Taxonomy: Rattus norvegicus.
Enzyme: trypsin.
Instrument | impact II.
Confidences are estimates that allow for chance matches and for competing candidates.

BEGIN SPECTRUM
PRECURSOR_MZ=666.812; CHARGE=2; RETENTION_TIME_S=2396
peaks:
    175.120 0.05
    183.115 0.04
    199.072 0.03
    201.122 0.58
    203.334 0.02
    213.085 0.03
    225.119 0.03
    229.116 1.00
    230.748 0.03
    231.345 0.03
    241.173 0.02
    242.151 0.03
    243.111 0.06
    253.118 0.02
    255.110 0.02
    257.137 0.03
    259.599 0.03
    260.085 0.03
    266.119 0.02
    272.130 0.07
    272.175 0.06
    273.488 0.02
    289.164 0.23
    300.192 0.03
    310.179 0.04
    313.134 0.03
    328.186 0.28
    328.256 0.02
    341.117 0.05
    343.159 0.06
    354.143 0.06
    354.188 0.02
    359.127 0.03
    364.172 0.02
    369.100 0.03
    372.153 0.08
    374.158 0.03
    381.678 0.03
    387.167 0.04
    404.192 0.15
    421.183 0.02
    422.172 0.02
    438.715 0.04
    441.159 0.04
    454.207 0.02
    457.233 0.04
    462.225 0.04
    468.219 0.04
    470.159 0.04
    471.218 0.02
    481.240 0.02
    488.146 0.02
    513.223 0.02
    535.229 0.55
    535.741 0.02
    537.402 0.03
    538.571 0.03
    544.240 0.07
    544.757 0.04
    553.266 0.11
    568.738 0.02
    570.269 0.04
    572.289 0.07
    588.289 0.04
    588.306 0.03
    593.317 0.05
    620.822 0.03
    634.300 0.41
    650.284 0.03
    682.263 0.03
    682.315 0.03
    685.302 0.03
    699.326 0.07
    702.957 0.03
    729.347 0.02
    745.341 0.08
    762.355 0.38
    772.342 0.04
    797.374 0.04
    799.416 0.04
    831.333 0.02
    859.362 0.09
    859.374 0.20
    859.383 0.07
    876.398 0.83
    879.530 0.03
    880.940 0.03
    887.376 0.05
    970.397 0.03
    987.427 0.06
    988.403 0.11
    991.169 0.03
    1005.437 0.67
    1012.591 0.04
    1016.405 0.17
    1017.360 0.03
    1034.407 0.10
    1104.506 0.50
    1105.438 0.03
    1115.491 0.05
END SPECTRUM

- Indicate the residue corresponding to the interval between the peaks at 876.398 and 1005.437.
  A residue mass of 129.043, that of glutamate (E), matches the observed gap of 129.039.

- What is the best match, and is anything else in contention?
  #1 DIVENQVMDNR | 99%

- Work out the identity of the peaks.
  175.120 y1, 201.122 a2, 229.116 b2, 289.164 y2, 300.192 a3, 310.179 b3-H2O, 328.186 b3, 343.159 int VEN, 354.143 int ENQ-H2O, 372.153 int ENQ, 381.678 y6++, 387.167 y3-NH3, 404.192 y3, 457.233 b4, 471.218 int VENQ, 535.229 y4, 544.240 y9-NH3++, 553.266 b5-H2O, 634.300 y5, 682.315 b6-NH3, 699.326 b6, 745.341 y6-NH3, 762.355 y6, 859.374 y7-NH3, 876.398 y7, 987.427 y8-H2O, 988.403 y8-NH3, 1005.437 y8, 1104.506 y9

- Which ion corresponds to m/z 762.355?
  m/z 762.355: y6, the last 6 residues (QVMDNR), charge 1+.